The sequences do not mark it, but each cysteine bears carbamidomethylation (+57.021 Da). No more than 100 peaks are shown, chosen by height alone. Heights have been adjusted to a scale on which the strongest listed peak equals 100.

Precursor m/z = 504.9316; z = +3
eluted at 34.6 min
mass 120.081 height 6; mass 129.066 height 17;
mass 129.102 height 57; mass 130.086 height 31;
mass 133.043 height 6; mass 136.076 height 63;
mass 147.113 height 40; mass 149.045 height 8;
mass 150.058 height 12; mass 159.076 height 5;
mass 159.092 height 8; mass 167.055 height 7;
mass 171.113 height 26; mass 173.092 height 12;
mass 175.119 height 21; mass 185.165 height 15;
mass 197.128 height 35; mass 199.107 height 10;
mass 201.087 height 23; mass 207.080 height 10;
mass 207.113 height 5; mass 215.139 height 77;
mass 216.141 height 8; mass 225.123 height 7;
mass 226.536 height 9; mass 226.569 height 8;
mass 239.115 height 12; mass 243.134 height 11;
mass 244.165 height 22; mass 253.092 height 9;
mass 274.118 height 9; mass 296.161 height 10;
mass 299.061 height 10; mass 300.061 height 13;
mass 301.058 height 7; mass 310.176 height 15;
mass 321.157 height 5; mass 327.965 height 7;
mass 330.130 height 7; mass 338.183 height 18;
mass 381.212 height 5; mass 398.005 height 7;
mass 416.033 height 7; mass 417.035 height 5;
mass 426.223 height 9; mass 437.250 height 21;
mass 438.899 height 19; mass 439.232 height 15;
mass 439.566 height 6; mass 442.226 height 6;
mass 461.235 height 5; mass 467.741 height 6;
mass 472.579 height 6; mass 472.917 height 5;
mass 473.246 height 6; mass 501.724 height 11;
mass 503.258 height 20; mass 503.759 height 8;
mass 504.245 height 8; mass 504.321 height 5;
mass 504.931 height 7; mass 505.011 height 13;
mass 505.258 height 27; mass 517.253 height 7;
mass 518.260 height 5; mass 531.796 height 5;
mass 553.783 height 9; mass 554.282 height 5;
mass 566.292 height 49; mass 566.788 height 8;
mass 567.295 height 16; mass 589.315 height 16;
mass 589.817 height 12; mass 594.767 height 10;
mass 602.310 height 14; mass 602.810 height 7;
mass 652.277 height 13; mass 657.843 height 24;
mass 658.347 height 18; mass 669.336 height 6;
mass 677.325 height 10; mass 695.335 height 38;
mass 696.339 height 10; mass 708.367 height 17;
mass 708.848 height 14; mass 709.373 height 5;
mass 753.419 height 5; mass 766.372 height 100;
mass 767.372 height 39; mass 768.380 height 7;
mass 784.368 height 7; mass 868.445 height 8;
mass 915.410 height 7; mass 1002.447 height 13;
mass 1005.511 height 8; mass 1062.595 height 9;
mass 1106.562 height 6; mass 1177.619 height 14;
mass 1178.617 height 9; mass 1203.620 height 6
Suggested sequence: PTHDIDRPTVAYK (confidence 99%)
Error: -0.2 ppm
Share of listed intensity explained: 32%
Bonds covered: 8 of 12
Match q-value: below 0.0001
From protein: DUF7033 domain-containing protein (Ferpe_0111, H9U9S9)
Position in protein: 196-208
Species: Fervidobacterium pennivorans
Observed mass: 1511.773 Da
Peak labels: 129.10 is y1-18, 130.09 is y1-17, 136.08 is Y immonium, 147.11 is y1, 171.11 is a2, 199.11 is b2, 310.18 is y2, 381.21 is y3, 438.90 is y11(3+), 439.23 is y11(3+)+i, 439.57 is y11(3+)+2i, 472.58 is y12(3+), 472.92 is y12(3+)+i, 504.93 is p(3+), 517.25 is b9(2+), 531.80 is y9(2+), 589.32 is y10(2+), 589.82 is y10(2+)+i, 602.31 is b11(2+), 602.81 is b11(2+)+i, 657.84 is y11(2+), 658.35 is y11(2+)+i, 708.37 is y12(2+), 1062.60 is y9, 1177.62 is y10, 1178.62 is y10+i, 1203.62 is b11

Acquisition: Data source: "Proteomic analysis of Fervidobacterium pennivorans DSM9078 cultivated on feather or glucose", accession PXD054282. The sample derives from Fervidobacterium pennivorans DSM 9078. Experimental condition: strain: DSM 9078; genome: CP003260. The peptides result from digestion with trypsin. For these measurements the instrument was Orbitrap Exploris 480.